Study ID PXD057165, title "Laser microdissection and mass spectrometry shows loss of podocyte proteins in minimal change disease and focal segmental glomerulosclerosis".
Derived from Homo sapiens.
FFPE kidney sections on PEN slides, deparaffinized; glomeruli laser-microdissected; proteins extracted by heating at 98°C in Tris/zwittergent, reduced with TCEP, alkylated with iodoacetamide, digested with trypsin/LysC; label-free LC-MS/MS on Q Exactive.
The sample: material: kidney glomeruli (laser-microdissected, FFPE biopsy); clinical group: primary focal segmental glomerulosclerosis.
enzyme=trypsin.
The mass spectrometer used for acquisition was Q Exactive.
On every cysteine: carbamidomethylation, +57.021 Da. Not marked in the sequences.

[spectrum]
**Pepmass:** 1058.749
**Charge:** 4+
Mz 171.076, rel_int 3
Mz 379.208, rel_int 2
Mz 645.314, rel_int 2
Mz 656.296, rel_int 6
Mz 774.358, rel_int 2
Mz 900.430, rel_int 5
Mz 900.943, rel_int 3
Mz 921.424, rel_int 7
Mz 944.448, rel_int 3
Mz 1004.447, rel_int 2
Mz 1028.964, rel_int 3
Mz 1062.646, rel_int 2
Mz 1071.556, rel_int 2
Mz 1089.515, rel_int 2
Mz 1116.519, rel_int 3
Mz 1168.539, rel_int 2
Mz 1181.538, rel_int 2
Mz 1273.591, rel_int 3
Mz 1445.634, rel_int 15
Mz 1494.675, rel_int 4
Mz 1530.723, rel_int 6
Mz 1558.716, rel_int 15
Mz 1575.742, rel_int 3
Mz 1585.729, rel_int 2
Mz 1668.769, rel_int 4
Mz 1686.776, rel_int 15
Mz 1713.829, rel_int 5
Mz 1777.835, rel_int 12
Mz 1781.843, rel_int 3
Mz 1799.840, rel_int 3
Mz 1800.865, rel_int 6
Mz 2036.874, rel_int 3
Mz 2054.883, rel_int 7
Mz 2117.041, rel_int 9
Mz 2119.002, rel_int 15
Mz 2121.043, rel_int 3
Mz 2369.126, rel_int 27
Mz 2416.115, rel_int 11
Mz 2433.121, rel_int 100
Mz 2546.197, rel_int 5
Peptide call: TPFVTHPGYDTGN(+0.98)GIQLPGTSGQQPSVGQQM(+15.99)IFEEHGFR
Posterior probability: 70%
Also possible: another sequence or form, probability 30%
Assigned peaks: 379.208 [y3], 645.314 [y5], 774.358 [y6], 921.424 [y7], 1181.538 [y9], 1494.675 [y12], 1777.835 [y15], 1089.515 [y19++], 1168.539 [y21++], 2433.121 [y22], 2546.197 [y23], 1273.591 [b12], 1445.634 [b14], 1558.716 [b15], 1686.776 [b16], 1799.840 [b17], 900.430 [b17++], 1575.742 [y13-H2O], 1713.829 [y15-CH4SO], 944.448 [y16-H2O++], 2369.126 [y22-CH4SO], 2416.115 [y22-NH3], 1668.769 [b16-H2O], 1781.843 [b17-H2O], 1530.723 [a15]